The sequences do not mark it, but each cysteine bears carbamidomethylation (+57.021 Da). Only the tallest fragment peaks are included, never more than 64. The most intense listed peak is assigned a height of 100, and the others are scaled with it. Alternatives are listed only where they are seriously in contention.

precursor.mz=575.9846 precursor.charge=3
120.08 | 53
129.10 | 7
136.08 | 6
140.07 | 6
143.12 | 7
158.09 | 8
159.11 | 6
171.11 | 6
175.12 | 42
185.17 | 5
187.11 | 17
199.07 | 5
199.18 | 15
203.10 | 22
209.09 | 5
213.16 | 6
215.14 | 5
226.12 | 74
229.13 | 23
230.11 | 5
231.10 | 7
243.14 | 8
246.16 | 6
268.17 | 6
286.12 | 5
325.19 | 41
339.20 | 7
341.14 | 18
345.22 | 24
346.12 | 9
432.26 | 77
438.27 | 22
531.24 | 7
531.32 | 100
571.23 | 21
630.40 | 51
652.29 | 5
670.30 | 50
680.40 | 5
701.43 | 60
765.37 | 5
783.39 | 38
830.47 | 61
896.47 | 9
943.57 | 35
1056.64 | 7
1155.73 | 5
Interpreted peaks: 175.12 -> y1 +R, 246.16 -> y2 +A, 345.22 -> y3 +V, 432.26 -> y4 +S, 531.32 -> y5 +V, 630.40 -> y6 +V, 701.43 -> y7 +A, 830.47 -> y8 +E, 1056.64 -> y10 +LL, 231.10 -> b2 +TE, 346.12 -> b3 +D, 571.23 -> b5 +PQ, 670.30 -> b6 +V, 783.39 -> b7 +L, 896.47 -> b8 +L, 158.09 -> y1-NH3, 229.13 -> y2-NH3, 652.29 -> b6-H2O, 765.37 -> b7-H2O, 203.10 -> a2, 143.12 -> internal-AV-CO, 159.11 -> internal-VS-CO, 171.11 -> internal-AV, 185.17 -> internal-VL-CO, 187.11 -> internal-VS, 213.16 -> internal-VL, 215.14 -> internal-LE-CO, 226.12 -> internal-PQ, 243.14 -> internal-LE, 325.19 -> internal-PQV, 341.14 -> internal-DPQ, 438.27 -> internal-PQVL, 680.40 -> internal-PQVLLE
Candidates: {"TEDPQVLLEAVVSVAR": "99%"}
Mods: none
Elemental formula: C75H128N20O26
Theoretical neutral mass: 1724.9309 Da
Precursor error: +0.6 ppm
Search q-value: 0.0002
Observed mass: 1724.932 Da
Order not fixed by the main ion series: T1-E2, P4-Q5

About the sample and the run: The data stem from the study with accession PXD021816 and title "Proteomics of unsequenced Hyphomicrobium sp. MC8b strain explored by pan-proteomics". Origin (species): Hyphomicrobium sp. MC8b. The sample: strain: MC8b; material: cells; medium: mineral minimal medium; time: exponential phase; genome: PRJEB40967. Digested with trypsin. MS instrument: Q Exactive HF.